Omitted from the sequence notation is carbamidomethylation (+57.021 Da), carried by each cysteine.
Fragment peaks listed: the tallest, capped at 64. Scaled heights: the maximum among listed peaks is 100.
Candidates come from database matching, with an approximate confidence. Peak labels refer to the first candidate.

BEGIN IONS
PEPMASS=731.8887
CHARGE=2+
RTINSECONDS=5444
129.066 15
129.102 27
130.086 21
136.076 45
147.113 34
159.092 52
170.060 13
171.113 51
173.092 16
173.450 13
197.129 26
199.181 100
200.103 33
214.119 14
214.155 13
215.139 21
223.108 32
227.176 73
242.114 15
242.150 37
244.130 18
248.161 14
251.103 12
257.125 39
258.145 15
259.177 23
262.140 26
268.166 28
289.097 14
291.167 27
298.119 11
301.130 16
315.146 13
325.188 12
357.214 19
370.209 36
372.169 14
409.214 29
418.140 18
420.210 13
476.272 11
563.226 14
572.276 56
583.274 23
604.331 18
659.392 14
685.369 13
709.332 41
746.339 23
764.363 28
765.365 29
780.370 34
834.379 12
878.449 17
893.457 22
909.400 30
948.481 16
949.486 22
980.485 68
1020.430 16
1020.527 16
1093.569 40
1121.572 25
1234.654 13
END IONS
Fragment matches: 129.10 (y(1)-H2O) | 130.09 (y(1)-NH3) | 136.08 (Y immonium) | 147.11 (y(1)) | 171.11 (b(2)) | 214.16 (a(3)) | 242.15 (b(3)) | 244.13 (y(2)-H2O) | 257.13 (internal GAQ) | 262.14 (y(2)) | 370.21 (b(4)) | 372.17 (internal AHY) | 563.23 (internal HYFD) | 572.28 (y(4)) | 709.33 (y(5)) | 780.37 (y(6)) | 893.46 (y(7)) | 980.49 (y(8)) | 1093.57 (y(9))
Match: IGAQLSLAHYFDK
Probability: 0.99
Modified residues: none
Calculated mass: 1461.7616 Da
Precursor mass error: +0.8 ppm
Matched intensity: 39%
Backbone bonds with an ion: 10 of 12
Taxon: Fusobacterium nucleatum
Neutral mass: 1461.763 Da
Stretches of unproven order: I1-G2, Y10-F11

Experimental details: Species sampled: Fusobacterium nucleatum subsp. nucleatum ATCC 23726. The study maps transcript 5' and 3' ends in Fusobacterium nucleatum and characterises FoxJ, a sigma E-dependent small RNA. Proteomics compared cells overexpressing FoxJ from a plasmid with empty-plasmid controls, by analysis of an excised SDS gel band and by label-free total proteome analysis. Sample conditions: strain: ATCC 23726; material: cells; genome: NZ_CP028109.1. Digestion protease: trypsin. Peptides were fragmented with HCD and the spectra were recorded on Orbitrap Fusion.